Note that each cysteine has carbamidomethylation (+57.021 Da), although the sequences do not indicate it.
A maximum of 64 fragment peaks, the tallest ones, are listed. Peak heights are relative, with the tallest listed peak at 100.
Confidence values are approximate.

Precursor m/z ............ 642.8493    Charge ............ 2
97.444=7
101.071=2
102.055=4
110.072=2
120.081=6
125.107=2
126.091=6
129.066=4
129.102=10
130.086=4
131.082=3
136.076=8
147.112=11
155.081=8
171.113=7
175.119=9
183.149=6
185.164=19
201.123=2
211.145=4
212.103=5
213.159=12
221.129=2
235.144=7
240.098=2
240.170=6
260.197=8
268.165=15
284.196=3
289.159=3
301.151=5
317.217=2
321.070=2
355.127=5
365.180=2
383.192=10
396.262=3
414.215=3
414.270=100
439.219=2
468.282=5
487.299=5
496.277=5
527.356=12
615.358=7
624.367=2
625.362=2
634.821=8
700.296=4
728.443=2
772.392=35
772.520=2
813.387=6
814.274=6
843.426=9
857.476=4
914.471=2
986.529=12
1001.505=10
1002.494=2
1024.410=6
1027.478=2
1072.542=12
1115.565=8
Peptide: LVASAAPGSLEGGR (confidence 99%)
Modifications: none; Calculated mass: 1283.6834 Da; Mass error: +0.5 ppm; Bonds covered: 7 of 13; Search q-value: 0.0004; Measured neutral mass: 1283.684 Da; Stretches of unproven order: L1-V2, P7-E11
Marked peaks:
102.055 imm. E
175.119 y1
185.164 a2
213.159 b2
284.196 b3
289.159 y3
301.151 int. ASAA
772.392 y8
843.426 y9
914.471 y10
1001.505 y11
1072.542 y12

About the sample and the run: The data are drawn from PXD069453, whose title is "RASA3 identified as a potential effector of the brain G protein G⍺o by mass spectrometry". Source organism: Mus musculus. Sample conditions: material: whole brain lysate immunoprecipitate; treatment: anti-Gαo IP, GDP; dose: 100 µM nucleotide; extract: gel plug in-gel tryptic digest. Enzyme used for proteolysis: trypsin. The peptide ions were fragmented by HCD; the mass spectrometer was Q Exactive Plus.